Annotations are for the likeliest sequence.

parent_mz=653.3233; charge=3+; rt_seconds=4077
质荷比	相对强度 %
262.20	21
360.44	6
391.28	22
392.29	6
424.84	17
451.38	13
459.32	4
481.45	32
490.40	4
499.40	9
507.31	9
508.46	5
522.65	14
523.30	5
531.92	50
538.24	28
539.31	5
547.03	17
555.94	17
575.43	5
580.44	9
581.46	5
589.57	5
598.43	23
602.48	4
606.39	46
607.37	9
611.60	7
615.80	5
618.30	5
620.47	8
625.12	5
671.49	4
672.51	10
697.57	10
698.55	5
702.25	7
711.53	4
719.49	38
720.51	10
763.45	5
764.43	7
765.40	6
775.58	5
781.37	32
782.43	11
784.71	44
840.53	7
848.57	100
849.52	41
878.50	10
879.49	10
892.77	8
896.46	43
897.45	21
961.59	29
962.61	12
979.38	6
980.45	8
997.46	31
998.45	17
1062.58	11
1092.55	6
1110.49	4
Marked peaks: y2 (262.20), y3 (391.28), b1 (392.29), b5++ (424.84), b6++ (481.45), y8++ (499.40), b2 (507.31), b7++ (531.92), y4 (538.24), y4 isotope (539.31), y9-H2O++ (547.03), y9++ (555.94), b8-H2O++ (580.44), b8++ (589.57), b3 (606.39), b3 isotope (607.37), y10++ (620.47), b4 (719.49), b4 isotope (720.51), y6-H2O (763.45), y6-NH3 (764.43), y6 (781.37), y6 isotope (782.43), b11++ (784.71), b5 (848.57), b5 isotope (849.52), b13++ (892.77), y7 (896.46), y7 isotope (897.45), b6 (961.59), b6 isotope (962.61), y8-NH3 (980.45), y8 (997.46), y8 isotope (998.45), b7 (1062.58), y9-H2O (1092.55), y9 (1110.49)
Rank 1: [iTRAQ8plex]-SDVLELTDENFESR - 99%
Calculated mass: 1956.9583 Da | Matched intensity: 80% | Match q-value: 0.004 | Protein match: Protein disulfide-isomerase A3 (Pdia3, P11598) | Residues: 25-38 | Precursor neutral mass: 1956.948 Da

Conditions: The sample analysed here came from Rattus rattus. The sample: material: INS-1E insulinoma cells; strain: INS-1E. The digest was prepared with trypsin. Instrument used: LTQ Orbitrap Velos. Fragmentation used: CID. Fragment tolerance: 0.5 m/z.